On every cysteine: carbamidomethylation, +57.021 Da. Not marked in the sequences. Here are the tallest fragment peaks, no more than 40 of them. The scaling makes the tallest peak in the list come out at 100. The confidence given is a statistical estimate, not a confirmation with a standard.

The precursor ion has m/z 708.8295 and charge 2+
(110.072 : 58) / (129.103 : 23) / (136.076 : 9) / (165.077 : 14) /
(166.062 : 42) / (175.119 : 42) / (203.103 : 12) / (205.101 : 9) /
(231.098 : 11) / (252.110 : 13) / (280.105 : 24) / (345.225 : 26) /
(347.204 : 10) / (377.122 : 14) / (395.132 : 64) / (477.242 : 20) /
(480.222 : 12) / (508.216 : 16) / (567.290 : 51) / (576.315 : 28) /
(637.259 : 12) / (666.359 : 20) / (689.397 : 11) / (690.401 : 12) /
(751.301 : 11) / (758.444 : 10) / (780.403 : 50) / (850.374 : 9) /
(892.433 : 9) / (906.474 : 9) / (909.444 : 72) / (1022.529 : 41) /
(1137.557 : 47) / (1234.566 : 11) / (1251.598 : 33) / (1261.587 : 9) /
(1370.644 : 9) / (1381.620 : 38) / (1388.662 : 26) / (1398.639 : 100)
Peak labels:
175.119: y1 +R
347.204: y3 +TA
567.290: y5 +GY
666.359: y6 +V
780.403: y7 +N
909.444: y8 +E
1022.529: y9 +L
1137.557: y10 +D
1251.598: y11 +N
166.062: b1 +(fo)-H
280.105: b2 +N
395.132: b3 +D
508.216: b4 +L
637.259: b5 +E
751.301: b6 +N
850.374: b7 +V
1234.566: y11-NH3
377.122: b3-H2O
252.110: a2
480.222: a4
110.072: imm(H)
136.076: imm(Y)
Suggested sequence: (fo)-HNDLENVGYTAR (high)
Molecular formula: C59H89N19O22
Monoisotopic mass: 1415.6430 Da
Backbone bonds with an ion: 9 of 11
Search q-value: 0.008
Source protein: Alanine--tRNA ligase (alaS, A0A7H8UDQ4)
Organism: Enterobacter cloacae
Residues the ladder does not order: G8-Y9, T10-A11

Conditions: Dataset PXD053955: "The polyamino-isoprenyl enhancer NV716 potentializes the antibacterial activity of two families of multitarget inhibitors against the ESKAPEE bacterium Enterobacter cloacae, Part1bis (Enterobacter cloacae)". The sample was prepared from Enterobacter cloacae. Conditions of this sample: strain: ATCC 23355; material: cell lysate; extract: streptavidin enrichment of click-labelled proteins. Proteins were digested with trypsin. MS instrument: Q Exactive Plus. Where isotope peaks gave a fragment's charge, it was converted to its singly charged m/z.